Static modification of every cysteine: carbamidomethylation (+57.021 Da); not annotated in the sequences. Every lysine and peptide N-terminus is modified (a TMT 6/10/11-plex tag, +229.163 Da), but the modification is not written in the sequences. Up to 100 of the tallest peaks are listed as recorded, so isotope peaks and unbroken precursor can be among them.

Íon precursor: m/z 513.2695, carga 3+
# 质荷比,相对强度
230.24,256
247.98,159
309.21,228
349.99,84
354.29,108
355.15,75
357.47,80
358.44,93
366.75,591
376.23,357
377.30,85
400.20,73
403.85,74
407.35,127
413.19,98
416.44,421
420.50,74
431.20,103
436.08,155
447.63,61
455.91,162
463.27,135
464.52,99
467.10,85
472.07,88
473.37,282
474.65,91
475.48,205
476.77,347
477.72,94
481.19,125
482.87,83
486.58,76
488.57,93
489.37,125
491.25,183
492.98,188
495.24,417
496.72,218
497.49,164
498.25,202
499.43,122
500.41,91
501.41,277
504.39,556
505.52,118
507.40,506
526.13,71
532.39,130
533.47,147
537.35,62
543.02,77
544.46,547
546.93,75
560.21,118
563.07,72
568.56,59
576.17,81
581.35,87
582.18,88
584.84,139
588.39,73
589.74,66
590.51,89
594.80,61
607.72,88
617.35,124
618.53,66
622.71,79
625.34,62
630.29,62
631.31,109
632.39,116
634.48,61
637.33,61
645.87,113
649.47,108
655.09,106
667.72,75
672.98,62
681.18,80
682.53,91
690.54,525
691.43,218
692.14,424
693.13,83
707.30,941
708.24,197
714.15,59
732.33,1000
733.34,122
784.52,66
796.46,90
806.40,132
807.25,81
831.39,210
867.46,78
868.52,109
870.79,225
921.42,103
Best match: NSLYVN(deam)GFTHR
Conf.: confident
Chemical formula: C66[13C]4H105N18[15N]O20
Calculated mass: 1536.7888 Da
Cleavages seen: 8 of 10
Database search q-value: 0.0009
Protein match: Mucin-16 (MUC16, Q8WXI7)
Organism: Homo sapiens
Residues the ladder does not order: N1-S2, T9-H10
Fragment matches: 309.21 = y5 2+, 366.75 = y6 2+, 403.85 = b5 2+, 413.19 = y3, 416.44 = y7 2+, 431.20 = b2, 507.40 = prec-H2O 3+, 544.46 = b3, 560.21 = y4, 617.35 = y5, 618.53 = y5 isotope, 682.53 = b10 2+, 707.30 = b4, 708.24 = b4 isotope, 732.33 = y6, 733.34 = y6 isotope, 806.40 = b5, 807.25 = b5 isotope, 831.39 = y7, 921.42 = b6

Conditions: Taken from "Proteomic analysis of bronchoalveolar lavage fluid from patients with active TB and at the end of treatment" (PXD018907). The biological source of the sample is Homo sapiens. Conditions of this sample: material: bronchoalveolar lavage fluid supernatant; mixed groups: active TB pretreatment and end of treatment in one TMT set; extract: albumin and IgG depleted, C18 StageTip fractionated peptides; fraction: fraction 8. Protein digestion was performed with trypsin. For these measurements the instrument was Orbitrap Fusion Lumos and fragmentation was done by CID. The fragment scans are low resolution (about ±0.5 m/z).